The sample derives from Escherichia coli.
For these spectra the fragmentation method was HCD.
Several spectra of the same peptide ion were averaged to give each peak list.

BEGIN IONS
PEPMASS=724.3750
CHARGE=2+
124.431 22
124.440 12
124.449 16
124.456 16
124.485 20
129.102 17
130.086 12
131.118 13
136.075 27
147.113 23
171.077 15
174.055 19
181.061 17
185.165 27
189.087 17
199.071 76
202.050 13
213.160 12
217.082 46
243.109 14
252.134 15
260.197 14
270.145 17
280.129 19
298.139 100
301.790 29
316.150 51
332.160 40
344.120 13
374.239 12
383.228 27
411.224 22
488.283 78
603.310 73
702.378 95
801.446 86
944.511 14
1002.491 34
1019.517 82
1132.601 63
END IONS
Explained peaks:
147.113,y1 +K
260.197,y2 +I
374.239,y3 +N
488.283,y5 +GG
603.310,y6 +D
702.378,y7 +V
801.446,y8 +V
1019.517,y9 +W(diox)
1132.601,y10 +I
217.082,b2 +ES
316.150,b3 +V
129.102,y1-H2O
130.086,y1-NH3
1002.491,y9-NH3
199.071,b2-H2O
298.139,b3-H2O
411.224,b4-H2O
189.087,a2
185.165,int VI-CO
213.160,int VI
332.160,int IW(diox)
344.120,int DGGN
Interpretation: ESVIW(diox)VVDGGNIK
Confidence: high, 99%
Not ruled out: n/a
PTMs: dioxidation on W5; Chemical formula: C64H102N16O22; From protein: Uncharacterized protein YncE (yncE, P76116); Residues: 163-175; Protein's organism: Escherichia coli